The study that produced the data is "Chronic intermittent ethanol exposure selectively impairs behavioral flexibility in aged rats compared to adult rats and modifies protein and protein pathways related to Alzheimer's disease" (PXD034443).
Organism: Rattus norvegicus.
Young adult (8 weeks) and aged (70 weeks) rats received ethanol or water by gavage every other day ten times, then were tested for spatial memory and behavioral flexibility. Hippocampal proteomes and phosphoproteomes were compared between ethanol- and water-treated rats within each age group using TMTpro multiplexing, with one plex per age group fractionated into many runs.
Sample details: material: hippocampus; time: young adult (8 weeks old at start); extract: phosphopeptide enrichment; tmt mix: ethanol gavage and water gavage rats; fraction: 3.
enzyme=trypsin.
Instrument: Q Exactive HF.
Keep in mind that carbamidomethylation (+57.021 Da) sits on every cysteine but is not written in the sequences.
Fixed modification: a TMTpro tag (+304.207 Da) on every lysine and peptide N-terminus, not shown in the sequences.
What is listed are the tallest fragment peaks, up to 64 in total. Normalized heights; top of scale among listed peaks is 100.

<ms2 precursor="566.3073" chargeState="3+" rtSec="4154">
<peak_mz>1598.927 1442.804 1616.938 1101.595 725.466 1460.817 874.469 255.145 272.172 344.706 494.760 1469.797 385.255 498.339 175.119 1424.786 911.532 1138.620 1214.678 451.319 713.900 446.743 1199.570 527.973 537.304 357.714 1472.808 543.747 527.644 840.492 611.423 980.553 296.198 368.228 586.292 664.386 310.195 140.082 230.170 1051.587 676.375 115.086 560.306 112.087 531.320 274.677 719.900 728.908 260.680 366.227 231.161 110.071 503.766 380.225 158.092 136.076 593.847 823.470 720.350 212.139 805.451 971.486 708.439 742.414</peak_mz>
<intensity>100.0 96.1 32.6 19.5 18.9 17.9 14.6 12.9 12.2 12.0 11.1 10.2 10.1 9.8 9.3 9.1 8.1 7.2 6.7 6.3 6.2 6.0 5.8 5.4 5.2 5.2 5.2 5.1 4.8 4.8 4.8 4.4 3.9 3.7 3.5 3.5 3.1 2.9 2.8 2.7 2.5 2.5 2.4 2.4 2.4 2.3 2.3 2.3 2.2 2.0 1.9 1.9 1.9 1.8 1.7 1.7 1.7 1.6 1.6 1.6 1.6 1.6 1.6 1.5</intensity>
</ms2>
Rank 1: RSAS[Phospho]ADNLILPR
How sure: very strong
Mods: phosphorylation on S4 | Chemical formula: C63[13C]7H123N20[15N]2O24P | Calculated mass: 1695.8994 Da | Error: +0.4 ppm | Explained intensity: 37% | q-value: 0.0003 | Observed mass: 1695.900 Da | Residues the ladder does not order: none
Ion assignments:
immonium R-NH3	112.087
y1-NH3+	158.092
y1+	175.119
b1++	231.161
y2-NH3+	255.145
y2+	272.172
b2++	274.677
b3++	310.195
b4-H3PO4++	344.706
y3-NH3+	368.228
b5-H3PO4++	380.225
y3+	385.255
b7-H3PO4++	494.760
y4+	498.339
b2-NH3+	531.320
b7++	543.747
prec-H2O+++	560.306
y5+	611.423
b10-H3PO4++	664.386
y6-NH3+	708.439
y6+	725.466
y7-NH3+	823.470
y7+	840.492
b6-H3PO4+	874.469
y8+	911.532
y9-H3PO4+	980.553
y10-H3PO4+	1051.587
b8-H3PO4+	1101.595
y11-H3PO4+	1138.620
b8+	1199.570
b9-H3PO4+	1214.678